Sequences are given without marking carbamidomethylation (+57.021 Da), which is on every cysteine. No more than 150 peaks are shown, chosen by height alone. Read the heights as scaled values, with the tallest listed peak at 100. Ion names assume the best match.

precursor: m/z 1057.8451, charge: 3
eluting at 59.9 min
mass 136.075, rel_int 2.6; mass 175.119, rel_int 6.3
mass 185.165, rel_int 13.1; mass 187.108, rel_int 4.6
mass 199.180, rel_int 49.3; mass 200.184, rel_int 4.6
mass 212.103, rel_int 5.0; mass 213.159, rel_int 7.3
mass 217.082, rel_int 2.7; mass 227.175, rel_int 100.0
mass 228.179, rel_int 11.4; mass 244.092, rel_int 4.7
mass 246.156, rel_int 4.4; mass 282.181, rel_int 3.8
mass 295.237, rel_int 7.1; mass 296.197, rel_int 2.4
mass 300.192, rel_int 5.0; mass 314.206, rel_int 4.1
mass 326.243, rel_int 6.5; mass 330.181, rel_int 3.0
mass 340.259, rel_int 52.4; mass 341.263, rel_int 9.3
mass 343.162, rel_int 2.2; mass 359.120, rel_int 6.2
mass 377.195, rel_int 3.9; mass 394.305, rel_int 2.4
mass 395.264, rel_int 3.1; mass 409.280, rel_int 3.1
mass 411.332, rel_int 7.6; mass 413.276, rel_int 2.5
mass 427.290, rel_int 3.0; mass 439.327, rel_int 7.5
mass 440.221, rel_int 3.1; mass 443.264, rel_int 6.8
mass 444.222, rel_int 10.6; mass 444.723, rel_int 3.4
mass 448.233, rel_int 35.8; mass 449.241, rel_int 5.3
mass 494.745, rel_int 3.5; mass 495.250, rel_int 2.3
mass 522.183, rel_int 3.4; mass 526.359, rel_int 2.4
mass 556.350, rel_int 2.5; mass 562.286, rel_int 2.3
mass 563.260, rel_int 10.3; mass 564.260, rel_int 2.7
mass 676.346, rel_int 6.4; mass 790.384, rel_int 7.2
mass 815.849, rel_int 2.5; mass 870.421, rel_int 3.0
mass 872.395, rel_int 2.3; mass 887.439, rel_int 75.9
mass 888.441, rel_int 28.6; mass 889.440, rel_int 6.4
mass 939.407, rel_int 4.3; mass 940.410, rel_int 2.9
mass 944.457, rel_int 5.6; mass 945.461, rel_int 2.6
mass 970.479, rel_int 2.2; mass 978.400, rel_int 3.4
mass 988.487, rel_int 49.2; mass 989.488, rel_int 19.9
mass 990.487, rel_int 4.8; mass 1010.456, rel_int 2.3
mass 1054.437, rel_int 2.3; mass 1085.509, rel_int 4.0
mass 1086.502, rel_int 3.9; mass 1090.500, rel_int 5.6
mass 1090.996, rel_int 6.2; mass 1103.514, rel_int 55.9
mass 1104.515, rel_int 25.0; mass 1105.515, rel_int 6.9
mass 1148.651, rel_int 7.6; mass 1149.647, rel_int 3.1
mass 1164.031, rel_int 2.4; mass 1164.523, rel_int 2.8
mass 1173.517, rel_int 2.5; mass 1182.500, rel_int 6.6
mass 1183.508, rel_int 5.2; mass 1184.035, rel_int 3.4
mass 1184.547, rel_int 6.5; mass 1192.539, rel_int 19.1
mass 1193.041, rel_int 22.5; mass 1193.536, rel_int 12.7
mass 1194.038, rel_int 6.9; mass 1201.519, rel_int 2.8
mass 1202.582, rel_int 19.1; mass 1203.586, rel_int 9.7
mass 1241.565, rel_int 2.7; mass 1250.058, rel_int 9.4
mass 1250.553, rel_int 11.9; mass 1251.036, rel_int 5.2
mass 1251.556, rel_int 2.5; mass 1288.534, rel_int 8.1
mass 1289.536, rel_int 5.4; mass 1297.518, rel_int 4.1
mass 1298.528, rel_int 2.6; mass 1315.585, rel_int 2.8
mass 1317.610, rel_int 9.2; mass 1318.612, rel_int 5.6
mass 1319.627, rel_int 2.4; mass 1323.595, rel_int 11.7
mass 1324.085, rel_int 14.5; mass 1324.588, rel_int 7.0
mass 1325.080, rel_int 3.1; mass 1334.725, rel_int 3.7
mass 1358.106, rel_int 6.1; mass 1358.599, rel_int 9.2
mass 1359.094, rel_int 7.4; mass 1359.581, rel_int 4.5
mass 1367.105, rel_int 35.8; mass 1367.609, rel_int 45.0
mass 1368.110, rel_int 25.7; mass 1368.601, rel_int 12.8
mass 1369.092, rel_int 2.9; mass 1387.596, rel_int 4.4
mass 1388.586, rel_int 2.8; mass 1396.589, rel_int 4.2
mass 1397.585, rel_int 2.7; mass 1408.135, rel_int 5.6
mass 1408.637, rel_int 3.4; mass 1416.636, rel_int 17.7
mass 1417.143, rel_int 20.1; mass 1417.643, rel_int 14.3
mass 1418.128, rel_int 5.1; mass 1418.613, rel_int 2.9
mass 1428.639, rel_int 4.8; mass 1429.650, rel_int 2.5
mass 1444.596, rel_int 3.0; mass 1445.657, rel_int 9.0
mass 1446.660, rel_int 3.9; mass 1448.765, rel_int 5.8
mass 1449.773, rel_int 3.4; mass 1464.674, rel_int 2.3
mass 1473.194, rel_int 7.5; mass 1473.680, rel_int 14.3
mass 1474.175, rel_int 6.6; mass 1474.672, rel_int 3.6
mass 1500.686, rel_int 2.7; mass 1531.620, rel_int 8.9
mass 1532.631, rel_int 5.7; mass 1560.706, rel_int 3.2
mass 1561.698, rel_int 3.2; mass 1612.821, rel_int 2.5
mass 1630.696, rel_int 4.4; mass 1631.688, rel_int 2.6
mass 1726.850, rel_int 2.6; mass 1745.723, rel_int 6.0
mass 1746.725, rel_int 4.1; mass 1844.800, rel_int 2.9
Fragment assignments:
m/z 227.175: b2
m/z 887.439: y8
m/z 1103.514: y10
m/z 340.259: b3
m/z 199.180: a2
m/z 988.487: y9
m/z 1367.609: y23^2 isotope
m/z 1367.105: y23^2
m/z 448.233: y4
m/z 888.441: y8 isotope
m/z 1368.110: y23^2 2nd isotope
m/z 1104.515: y10 isotope
m/z 1193.041: y20^2 isotope
m/z 1417.143: y24^2 isotope
m/z 989.488: y9 isotope
m/z 1192.539: y20^2
m/z 1202.582: y11
m/z 1416.636: y24^2
m/z 1324.085: y22^2 isotope
m/z 1417.643: y24^2 2nd isotope
m/z 185.165: LV-CO internal
m/z 1368.601: y23^2 3rd isotope
m/z 1193.536: y20^2 2nd isotope
m/z 1250.553: y21^2 isotope
m/z 1323.595: y22^2
m/z 228.179: b2 isotope
m/z 444.222: y8^2
m/z 563.260: y5
m/z 1203.586: y11 isotope
m/z 1250.058: y21^2
m/z 341.263: b3 isotope
m/z 1358.599: y23-H2O^2 isotope
m/z 1317.610: y12
m/z 1445.657: y13
m/z 411.332: a4
m/z 1148.651: b10
m/z 1473.194: y25^2
m/z 439.327: b4
m/z 1359.094: y23-H2O^2 2nd isotope
m/z 213.159: LV internal
m/z 790.384: y7
m/z 1324.588: y22^2 2nd isotope
m/z 1105.515: y10 2nd isotope
m/z 1194.038: y20^2 3rd isotope
m/z 1184.547: y20-NH3^2 isotope
m/z 326.243: LLV internal
m/z 676.346: y6
m/z 889.440: y8 2nd isotope
m/z 175.119: y1
m/z 1090.996: y18^2 isotope
m/z 359.120: DQD internal
m/z 1358.106: y23-H2O^2
m/z 1448.765: b12
m/z 1318.612: y12 isotope
m/z 1408.135: y24-NH3^2
m/z 1090.500: y18^2
m/z 449.241: y4 isotope
m/z 212.103: PN internal
m/z 300.192: LVS internal
m/z 1428.639: y13-NH3
m/z 990.487: y9 2nd isotope
m/z 244.092: DQ internal
m/z 187.108: VS internal
m/z 200.184: a2 isotope
m/z 246.156: y2
m/z 1085.509: y10-H2O
m/z 377.195: y3
m/z 1446.660: y13 isotope
m/z 282.181: LVS-H2O internal
m/z 1334.725: b11
m/z 494.745: y9^2
m/z 1408.637: y24-NH3^2 isotope
m/z 1184.035: y20-NH3^2
m/z 444.723: y8^2 isotope
m/z 1449.773: b12 isotope
m/z 522.183: YDQD internal
m/z 1560.706: y14
m/z 1561.698: y14 isotope
m/z 1149.647: b10 isotope
m/z 1325.080: y22^2 3rd isotope
m/z 870.421: y8-NH3
m/z 1164.523: y19^2 isotope
m/z 217.082: DT internal
m/z 564.260: y5 isotope
m/z 1726.850: b14
m/z 136.075: Y immonium
m/z 1429.650: y13-NH3 isotope
m/z 413.276: LLVS internal
m/z 526.359: b5
m/z 1164.031: y19^2
m/z 1319.627: y12 2nd isotope
m/z 495.250: y9^2 isotope
m/z 343.162: QDV internal
m/z 970.479: y9-H2O
Proposed sequence: LLLVSFDGFRWNYDQDVDTPNLDAMAR (99%)
Calculated monoisotopic mass: 3170.5131 Da
Explained intensity: 84%
Backbone bonds with an ion: 25 of 26
Measured neutral mass: 3170.513 Da
Residues whose order the peaks leave open: none

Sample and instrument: Sample origin: Homo sapiens. Protein cleavage by trypsin. Method used for fragmentation: HCD.